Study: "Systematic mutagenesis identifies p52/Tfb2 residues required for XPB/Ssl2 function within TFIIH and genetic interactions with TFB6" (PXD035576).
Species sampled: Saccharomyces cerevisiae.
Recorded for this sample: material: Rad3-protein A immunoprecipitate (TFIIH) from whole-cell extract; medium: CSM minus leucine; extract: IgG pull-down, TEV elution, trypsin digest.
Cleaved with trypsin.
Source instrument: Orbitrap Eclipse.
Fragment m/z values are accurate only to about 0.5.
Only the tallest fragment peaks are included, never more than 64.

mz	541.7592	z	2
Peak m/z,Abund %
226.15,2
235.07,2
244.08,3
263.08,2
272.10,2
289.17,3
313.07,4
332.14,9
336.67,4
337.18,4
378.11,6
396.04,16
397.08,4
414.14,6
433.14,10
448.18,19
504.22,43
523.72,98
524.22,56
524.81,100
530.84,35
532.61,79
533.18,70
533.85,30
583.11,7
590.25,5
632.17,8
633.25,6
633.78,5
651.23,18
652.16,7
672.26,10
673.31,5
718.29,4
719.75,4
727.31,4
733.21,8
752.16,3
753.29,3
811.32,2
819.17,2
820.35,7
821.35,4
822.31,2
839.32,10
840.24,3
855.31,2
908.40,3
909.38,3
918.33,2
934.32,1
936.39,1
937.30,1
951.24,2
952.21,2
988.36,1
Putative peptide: ENSTFATGGAK
Confidence: 0.99
Molecular formula: C45H71N13O18 | Error: -0.1 ppm | Explained intensity: 28% | Bond coverage: 5 of 10 | Species: Saccharomyces cerevisiae | Neutral mass: 1081.504 Da | Order taken from the database: E1-N2, S3-T4, G8-K11
Explained peaks:
| m/z | ion |
|---|---|
| 244.08 | b2 |
| 313.07 | b3-18 |
| 332.14 | y4 |
| 414.14 | b4-18 |
| 433.14 | y5 |
| 504.22 | y6 |
| 532.61 | parent-18(2+) |
| 632.17 | b6-18 |
| 651.23 | y7 |
| 652.16 | y7+i |
| 733.21 | b7-18 |
| 839.32 | y9 |
| 840.24 | y9+i |
| 908.40 | a10 |
| 918.33 | b10-18 |